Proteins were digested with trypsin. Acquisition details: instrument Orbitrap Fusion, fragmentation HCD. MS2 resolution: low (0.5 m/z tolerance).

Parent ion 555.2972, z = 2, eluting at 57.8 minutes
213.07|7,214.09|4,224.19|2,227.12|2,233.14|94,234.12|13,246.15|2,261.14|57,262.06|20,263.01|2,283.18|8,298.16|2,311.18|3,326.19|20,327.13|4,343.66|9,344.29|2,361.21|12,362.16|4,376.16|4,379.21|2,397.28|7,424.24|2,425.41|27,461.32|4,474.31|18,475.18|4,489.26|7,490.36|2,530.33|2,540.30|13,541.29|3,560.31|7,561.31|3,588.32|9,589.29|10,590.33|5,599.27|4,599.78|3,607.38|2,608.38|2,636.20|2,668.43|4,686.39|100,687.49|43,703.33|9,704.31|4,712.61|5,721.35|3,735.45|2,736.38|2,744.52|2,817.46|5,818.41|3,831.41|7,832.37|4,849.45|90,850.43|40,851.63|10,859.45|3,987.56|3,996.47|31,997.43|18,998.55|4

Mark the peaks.
m/z 361.21: y3
m/z 474.31: y4
m/z 589.29: y5
m/z 686.39: y6
m/z 343.66: y6^2
m/z 849.45: y7
m/z 425.41: y7^2
m/z 996.47: y8
m/z 261.14: b2
m/z 424.24: b3
m/z 636.20: b5
m/z 668.43: y6-H2O
m/z 233.14: a2
m/z 721.35: a6
m/z 362.16: y3 M+1
m/z 475.18: y4 M+1
m/z 590.33: y5 M+1
m/z 687.49: y6 M+1
m/z 850.43: y7 M+1
m/z 997.43: y8 M+1

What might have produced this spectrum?
IFYPDLVDK
Match probability: 0.99
Other contenders: n/a

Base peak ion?
The signal at m/z 686.39 is annotated y6: the last 6 residues (PDLVDK), charge 1+.